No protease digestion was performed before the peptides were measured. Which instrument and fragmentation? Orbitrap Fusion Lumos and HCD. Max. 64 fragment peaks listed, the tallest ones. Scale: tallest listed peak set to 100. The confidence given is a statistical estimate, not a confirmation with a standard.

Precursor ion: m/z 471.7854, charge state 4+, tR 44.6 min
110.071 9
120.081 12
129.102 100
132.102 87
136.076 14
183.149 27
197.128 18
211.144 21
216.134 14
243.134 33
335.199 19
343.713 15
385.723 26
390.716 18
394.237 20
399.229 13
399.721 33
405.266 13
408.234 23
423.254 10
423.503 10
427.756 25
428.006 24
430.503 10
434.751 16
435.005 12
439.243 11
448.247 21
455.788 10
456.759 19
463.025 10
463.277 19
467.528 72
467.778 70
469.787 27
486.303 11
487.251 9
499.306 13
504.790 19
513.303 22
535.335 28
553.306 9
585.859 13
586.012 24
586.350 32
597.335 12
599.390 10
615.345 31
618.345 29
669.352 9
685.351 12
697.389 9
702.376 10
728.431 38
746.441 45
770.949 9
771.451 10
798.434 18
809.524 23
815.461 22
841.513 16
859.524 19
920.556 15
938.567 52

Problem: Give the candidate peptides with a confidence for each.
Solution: KSKEQLTPLIKKAGTEL
Confidence in the match: almost certain

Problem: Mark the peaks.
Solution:
mz,ion
132.102,y1
183.149,internal PL-CO
211.144,internal PL
216.134,b2
243.134,y2-H2O
399.229,b7-H2O 2+
399.721,b7-NH3 2+
408.234,b7 2+
448.247,b8-NH3 2+
456.759,b8 2+
467.528,precursor-NH3 4+
467.778,precursor-NH3 4+ 13C
504.790,b9-NH3 2+
513.303,b9 2+
535.335,y10 2+
585.859,y11 2+
586.012,y16 3+
586.350,y16 3+ 13C
618.345,y6
697.389,b6-NH3
728.431,y7-H2O
746.441,y7
770.949,y14 2+
771.451,y14 2+ 13C
798.434,b7-NH3
815.461,b7
841.513,y8-H2O
859.524,y8

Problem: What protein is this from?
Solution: Apolipoprotein A-II (APOA2, P02652), residues 67 to 83.

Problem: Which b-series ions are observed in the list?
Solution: b2, b7, b8 and b9.

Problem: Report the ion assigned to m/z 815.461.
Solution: That peak, m/z 815.461, is b7: the first 7 residues (KSKEQLT), charge 1+.